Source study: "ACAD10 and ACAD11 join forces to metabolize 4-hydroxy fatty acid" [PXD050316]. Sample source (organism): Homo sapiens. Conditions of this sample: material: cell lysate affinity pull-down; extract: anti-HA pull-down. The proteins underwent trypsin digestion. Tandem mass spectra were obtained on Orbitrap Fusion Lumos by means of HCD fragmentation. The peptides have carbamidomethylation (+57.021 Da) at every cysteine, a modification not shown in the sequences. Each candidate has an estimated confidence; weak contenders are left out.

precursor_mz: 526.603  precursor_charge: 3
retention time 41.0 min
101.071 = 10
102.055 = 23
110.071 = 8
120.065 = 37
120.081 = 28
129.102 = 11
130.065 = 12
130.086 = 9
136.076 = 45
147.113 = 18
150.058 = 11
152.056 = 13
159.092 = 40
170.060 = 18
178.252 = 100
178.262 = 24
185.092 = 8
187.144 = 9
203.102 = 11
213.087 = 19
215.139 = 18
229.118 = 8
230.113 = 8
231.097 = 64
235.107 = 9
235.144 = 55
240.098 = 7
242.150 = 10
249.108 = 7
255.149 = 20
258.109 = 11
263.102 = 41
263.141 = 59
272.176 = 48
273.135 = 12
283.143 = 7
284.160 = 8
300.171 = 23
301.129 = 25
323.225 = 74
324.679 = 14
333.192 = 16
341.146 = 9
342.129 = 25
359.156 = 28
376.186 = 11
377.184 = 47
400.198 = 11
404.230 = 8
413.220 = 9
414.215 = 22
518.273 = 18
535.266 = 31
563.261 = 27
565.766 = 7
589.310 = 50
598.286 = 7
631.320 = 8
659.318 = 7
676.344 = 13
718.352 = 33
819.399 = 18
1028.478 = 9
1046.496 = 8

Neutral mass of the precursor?
Take the m/z, subtract 1.00728, multiply what remains by 3, and you get 1576.787 Da.

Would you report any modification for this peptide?
Nope.

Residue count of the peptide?
It has 14 residues.

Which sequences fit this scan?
{"WLLTSGTTEANAWK": "99%"}

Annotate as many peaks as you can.
589.310 = y5, 272.176 = a2, 159.092 = imm(W), 718.352 = y6, 300.171 = b2, 102.055 = imm(E), 819.399 = y7, 147.113 = y1, 518.273 = y4, 333.192 = y2, 129.102 = y1-H2O, 130.086 = y1-NH3, 1046.496 = y10-H2O, 404.230 = y3

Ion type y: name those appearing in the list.
y1, y2, y3, y4, y5, y6 and y7.